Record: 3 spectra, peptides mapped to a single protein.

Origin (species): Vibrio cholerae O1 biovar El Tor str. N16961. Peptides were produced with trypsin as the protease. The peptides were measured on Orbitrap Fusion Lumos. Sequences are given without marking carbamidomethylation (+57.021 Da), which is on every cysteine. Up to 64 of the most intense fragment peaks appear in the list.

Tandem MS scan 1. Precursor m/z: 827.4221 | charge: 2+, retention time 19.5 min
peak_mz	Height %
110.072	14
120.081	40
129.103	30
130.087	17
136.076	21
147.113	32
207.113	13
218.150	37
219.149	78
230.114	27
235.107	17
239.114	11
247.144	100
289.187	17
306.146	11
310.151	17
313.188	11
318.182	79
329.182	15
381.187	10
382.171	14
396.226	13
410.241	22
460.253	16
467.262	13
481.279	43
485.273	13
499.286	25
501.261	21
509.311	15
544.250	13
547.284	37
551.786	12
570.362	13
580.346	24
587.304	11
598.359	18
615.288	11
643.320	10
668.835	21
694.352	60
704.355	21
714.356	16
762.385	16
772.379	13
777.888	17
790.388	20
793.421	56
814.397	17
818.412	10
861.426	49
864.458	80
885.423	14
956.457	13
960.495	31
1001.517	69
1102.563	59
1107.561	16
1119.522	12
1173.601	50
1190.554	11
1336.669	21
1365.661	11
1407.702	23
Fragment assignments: immonium H (110.072) | immonium F (120.081) | y1-H2O (129.103) | y1-NH3 (130.087) | immonium Y (136.076) | y1 (147.113) | internal AY-CO (207.113) | y2 (218.150) | a2 (219.149) | internal AY (235.107) | internal TH (239.114) | b2 (247.144) | y3 (289.187) | internal AYA (306.146) | internal ATH (310.151) | b3 (318.182) | internal ATHA (381.187) | y5 (460.253) | y10^2 (501.261) | y6 (547.284) | y11^2 (551.786) | y12^2 (587.304) | y13^2 (668.835) | y7 (694.352) | y14^2 (704.355) | b7-H2O (772.379) | y15^2 (777.888) | b7 (790.388) | y8 (793.421) | p-H2O^2 (818.412) | b8 (861.426) | y9 (864.458) | b9 (960.495) | y10 (1001.517) | y11 (1102.563) | b10 (1107.561) | y12 (1173.601) | y13 (1336.669) | b13 (1365.661) | y14 (1407.702)
Putative peptide: VFAYATHAVFSGNAAK, probability 99%

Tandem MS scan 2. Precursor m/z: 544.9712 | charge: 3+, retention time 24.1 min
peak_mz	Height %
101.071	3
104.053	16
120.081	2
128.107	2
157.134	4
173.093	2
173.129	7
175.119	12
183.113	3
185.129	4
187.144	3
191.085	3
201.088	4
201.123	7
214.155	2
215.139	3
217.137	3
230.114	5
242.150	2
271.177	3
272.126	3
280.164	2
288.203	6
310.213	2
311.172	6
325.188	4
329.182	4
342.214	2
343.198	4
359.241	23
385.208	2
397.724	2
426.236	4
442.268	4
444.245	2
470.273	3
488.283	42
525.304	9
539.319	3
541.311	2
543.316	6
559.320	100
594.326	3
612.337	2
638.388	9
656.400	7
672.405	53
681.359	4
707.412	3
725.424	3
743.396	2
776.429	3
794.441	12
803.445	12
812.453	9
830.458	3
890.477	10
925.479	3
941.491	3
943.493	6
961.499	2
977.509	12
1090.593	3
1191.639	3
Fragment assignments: immonium Q (101.071) | immonium M (104.053) | internal LA-CO (157.134) | internal AE-CO (173.093) | a2 (173.129) | y1 (175.119) | b2-H2O (183.113) | internal LA (185.129) | internal LT-CO (187.144) | internal AE (201.088) | b2 (201.123) | internal QL-CO (214.155) | internal LT (215.139) | internal TQ (230.114) | internal QL (242.150) | y2-NH3 (271.177) | internal AEA (272.126) | y5^2 (280.164) | y2 (288.203) | b3-H2O (311.172) | internal TQL-H2O (325.188) | b3 (329.182) | y3-NH3 (342.214) | internal TQL (343.198) | y3 (359.241) | internal LAEA (385.208) | b4 (442.268) | internal TQLT (444.245) | y4-H2O (470.273) | y4 (488.283) | b5-H2O (525.304) | y5-H2O (541.311) | b5 (543.316) | y5 (559.320) | b6-H2O (638.388) | b6 (656.400) | y6 (672.405) | b7-H2O (725.424) | y7 (803.445) | b8-H2O (812.453) | b8 (830.458) | y8 (890.477) | b9-H2O (943.493) | b9 (961.499) | y9 (977.509) | y10 (1090.593) | y11 (1191.639)
Putative peptide: VTQLTLSSMLAEAIR, probability 99%

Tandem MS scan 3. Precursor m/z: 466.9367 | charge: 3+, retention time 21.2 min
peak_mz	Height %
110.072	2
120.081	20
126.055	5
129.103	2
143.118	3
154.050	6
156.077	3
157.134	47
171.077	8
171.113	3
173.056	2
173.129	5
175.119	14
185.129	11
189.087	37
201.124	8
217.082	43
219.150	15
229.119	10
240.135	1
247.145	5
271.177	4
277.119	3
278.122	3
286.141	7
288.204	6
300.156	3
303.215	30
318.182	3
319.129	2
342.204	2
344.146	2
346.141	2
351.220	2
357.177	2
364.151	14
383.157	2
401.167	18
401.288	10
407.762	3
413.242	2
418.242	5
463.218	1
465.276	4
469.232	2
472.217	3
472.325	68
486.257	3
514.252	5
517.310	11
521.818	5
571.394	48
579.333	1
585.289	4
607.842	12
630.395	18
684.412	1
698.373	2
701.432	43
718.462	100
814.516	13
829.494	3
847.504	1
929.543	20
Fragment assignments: a2 (157.134) | y1 (175.119) | b2 (185.129) | internal LGD (286.141) | internal DIA (300.156) | y2 (303.215) | internal IDI (342.204) | internal DID (344.146) | y6^2 (351.220) | b4 (357.177) | internal GDID (401.167) | y7^2 (407.762) | internal IDIA (413.242) | y3 (418.242) | y8^2 (465.276) | y4 (517.310) | y9^2 (521.818) | y10^2 (579.333) | b6 (585.289) | y11^2 (607.842) | y5 (630.395) | y6-NH3 (684.412) | b7 (698.373) | y6 (701.432) | y7 (814.516) | y8 (929.543)
Putative peptide: ALGDIDIAIVDKR, probability 99%
Probably co-isolated: SEFVAILR, charge 2, m/z 467.77; its peaks: b2 (217.082) | y2 (288.204) | b3 (364.151) | y3 (401.288) | b4 (463.218) | y4 (472.325) | y5 (571.394) | y6 (718.462) | y7 (847.504)

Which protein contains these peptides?
Ribose-phosphate pyrophosphokinase (prs, Q9KQ22).

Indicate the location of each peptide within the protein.
ALGDIDIAIVDKR (183-195), VFAYATHAVFSGNAAK (244-259), VTQLTLSSMLAEAIR (287-301).

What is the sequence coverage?
Coverage: 44 of 314 residues, 14%.